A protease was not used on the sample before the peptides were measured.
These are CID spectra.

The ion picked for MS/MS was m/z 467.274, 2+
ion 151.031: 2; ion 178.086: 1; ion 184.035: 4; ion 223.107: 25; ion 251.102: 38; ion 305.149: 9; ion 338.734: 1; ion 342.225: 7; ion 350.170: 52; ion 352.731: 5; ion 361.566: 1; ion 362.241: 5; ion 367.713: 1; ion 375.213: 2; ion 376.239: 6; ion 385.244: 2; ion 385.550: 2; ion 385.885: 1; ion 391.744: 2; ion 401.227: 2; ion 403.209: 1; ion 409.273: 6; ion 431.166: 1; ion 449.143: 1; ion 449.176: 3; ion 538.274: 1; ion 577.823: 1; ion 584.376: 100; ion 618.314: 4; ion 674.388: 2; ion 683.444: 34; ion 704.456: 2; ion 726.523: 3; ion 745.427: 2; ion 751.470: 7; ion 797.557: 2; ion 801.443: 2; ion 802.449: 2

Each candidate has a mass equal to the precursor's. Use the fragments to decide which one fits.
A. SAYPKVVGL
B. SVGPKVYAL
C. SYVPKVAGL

C
Matching b and y ions: 2 for A, 1 for B and 8 for C.

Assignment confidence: high, 99%
Matched peaks: y6 = 584.38; y7 = 683.44; y7^2 = 342.23; b2 = 251.10; b3 = 350.17; b6 = 674.39; b7 = 745.43; b8 = 802.45; a2 = 223.11